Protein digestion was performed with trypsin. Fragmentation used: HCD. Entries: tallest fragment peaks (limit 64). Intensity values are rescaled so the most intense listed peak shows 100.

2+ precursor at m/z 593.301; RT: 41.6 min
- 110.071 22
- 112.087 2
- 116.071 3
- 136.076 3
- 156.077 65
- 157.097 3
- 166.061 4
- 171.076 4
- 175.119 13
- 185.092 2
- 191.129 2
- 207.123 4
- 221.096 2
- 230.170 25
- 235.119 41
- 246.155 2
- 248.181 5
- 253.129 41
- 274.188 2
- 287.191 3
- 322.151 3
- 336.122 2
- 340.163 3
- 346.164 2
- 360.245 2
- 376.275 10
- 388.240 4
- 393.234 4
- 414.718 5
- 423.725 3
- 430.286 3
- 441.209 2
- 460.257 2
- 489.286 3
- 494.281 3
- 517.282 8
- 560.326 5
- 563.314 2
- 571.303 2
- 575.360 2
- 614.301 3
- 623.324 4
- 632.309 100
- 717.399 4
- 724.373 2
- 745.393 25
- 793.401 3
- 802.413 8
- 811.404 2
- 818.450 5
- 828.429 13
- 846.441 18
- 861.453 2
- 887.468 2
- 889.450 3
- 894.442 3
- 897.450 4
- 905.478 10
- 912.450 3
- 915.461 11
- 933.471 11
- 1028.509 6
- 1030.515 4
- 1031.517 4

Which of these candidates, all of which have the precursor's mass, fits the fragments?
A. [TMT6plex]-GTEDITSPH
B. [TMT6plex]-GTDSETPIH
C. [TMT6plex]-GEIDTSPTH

A = [TMT6plex]-GTEDITSPH. Count of matched b and y ions: 11 for A, 4 for B and 5 for C.

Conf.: 0.99
Fragment ions: 632.309 is b4, 156.077 is y1, 253.129 is y2, 235.119 is y2-H2O, 230.170 is intact tag, 745.393 is b5, 110.071 is immonium H, 846.441 is b6, 828.429 is b6-H2O, 915.461 is b7-H2O, 933.471 is b7, 905.478 is a7, 517.282 is b3, 818.450 is a6, 717.399 is a5, 388.240 is b2, 287.191 is b1, 340.163 is y3, 157.097 is int(SP-CO), 489.286 is a3, 614.301 is b4-H2O, 322.151 is y3-H2O, 360.245 is a2, 185.092 is int(SP), 441.209 is y4